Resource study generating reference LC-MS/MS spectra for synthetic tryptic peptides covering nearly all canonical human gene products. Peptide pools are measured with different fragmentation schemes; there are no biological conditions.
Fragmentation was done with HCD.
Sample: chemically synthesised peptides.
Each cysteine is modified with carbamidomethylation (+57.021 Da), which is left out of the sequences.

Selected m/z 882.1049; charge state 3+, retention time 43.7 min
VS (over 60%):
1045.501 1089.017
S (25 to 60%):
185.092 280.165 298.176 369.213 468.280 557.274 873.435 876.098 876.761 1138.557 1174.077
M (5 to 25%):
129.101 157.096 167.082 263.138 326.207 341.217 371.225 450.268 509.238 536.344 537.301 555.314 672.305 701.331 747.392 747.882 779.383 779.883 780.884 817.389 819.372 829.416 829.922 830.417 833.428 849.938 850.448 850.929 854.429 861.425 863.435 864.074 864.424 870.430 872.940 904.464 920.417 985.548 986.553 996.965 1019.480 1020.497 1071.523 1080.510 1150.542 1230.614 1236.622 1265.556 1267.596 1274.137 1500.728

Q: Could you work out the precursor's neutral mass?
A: Using (m/z − 1.00728) × 3, the mass is 2643.293 Da.

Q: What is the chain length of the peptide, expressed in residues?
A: A total of 24 residues.

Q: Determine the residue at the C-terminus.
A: Lysine, symbol K.

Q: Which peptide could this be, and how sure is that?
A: PSIAVSPGTAIEQKDMVTFYCTTK
Conf.: confident, 99%

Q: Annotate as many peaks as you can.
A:
129.101: y1-H2O+
157.096: a2+
167.082: b2-H2O+
185.092: b2+
280.165: b3-H2O+
298.176: b3+
341.217: a4+
369.213: b4+
450.268: b5-H2O+
468.280: b5+
509.238: y4+
537.301: b6-H2O+
555.314: b6+
672.305: y5+
819.372: y6+
854.429: b17-NH3++
876.098: parent-H2O+++
904.464: b18-H2O++
920.417: y7+
996.965: y17++
1019.480: y8+
1045.501: y18++
1080.510: y19-NH3++
1089.017: y19++
1138.557: y20++
1150.542: y9+
1174.077: y21++
1230.614: y22++
1265.556: y10+
1274.137: y23++

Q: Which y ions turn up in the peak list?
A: y4, y5, y6, y7, y8, y9, y10, y17, y18, y19, y20, y21, y22 and y23.

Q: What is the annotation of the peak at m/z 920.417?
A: The peak at m/z 920.417 is assigned to y7+, which represents the last 7 residues (TFYCTTK), charge 1+.